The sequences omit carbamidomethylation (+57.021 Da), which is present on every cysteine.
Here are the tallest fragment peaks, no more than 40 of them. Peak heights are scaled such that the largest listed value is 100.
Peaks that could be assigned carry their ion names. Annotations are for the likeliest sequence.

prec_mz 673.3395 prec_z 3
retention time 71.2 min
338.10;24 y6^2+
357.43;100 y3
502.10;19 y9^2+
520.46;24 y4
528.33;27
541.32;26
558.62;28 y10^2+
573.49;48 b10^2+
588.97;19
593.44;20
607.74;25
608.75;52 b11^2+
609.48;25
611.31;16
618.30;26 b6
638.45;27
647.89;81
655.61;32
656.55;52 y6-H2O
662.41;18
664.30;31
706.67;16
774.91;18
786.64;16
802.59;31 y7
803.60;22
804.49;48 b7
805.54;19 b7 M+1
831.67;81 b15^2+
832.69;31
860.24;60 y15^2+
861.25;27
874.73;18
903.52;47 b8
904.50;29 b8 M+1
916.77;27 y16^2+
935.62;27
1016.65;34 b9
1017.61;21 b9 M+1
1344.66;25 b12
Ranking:
- DALSCAWVIEAQPGYPIK: 0.99
Molecular formula: C92H140N22O27S; Calculated mass: 2016.9979 Da; Precursor mass error: -0.6 ppm; Share of listed intensity explained: 60%; Cleavages seen: 11 of 17; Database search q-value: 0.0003

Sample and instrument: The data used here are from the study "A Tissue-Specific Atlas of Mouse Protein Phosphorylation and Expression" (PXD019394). Sample: Mus musculus. Experimental condition: run type: fraction series; material: brain; extract: whole proteome, in-gel tryptic digest; fraction: 1. Peptides were generated by digestion with trypsin. The spectra come from LTQ Orbitrap, and fragmentation was by CID. Fragment m/z values are accurate only to about 0.5.